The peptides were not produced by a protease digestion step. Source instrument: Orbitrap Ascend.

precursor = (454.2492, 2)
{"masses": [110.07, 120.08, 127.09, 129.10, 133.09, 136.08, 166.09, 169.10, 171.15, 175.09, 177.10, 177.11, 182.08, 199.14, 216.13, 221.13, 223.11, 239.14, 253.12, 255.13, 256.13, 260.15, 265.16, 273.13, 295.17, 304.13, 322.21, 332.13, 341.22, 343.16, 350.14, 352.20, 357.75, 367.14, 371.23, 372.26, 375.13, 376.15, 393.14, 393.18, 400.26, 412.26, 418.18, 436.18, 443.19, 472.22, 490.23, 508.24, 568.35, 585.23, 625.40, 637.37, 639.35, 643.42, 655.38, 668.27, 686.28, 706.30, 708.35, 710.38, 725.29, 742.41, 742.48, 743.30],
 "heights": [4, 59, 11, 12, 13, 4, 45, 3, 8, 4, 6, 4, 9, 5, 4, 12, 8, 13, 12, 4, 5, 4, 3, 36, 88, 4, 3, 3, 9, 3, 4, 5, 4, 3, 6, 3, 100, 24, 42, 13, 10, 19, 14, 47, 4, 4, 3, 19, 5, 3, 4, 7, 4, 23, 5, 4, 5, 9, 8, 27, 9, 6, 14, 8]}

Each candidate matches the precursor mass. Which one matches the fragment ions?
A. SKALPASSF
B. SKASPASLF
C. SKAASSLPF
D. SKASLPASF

Best fit: A

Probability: 0.99
Fragment ions:
m/z 166.09: y(1)
m/z 253.12: y(2)
m/z 508.24: y(5)
m/z 216.13: b(2)
m/z 400.26: b(4)
m/z 568.35: b(6)
m/z 655.38: b(7)
m/z 742.41: b(8)
m/z 393.18: y(4)-H2O
m/z 490.23: y(5)-H2O
m/z 637.37: b(7)-H2O
m/z 372.26: a(4)
m/z 256.13: int. PAS
m/z 343.16: int. PASS
m/z 120.08: immonium F
Further peaks fit a co-eluting peptide: AMMHGGTGF, charge 2, m/z 454.69; its peaks: y(2) 223.11, b(6) 585.23, b(7) 686.28, y(7) 706.30, b(8) 743.30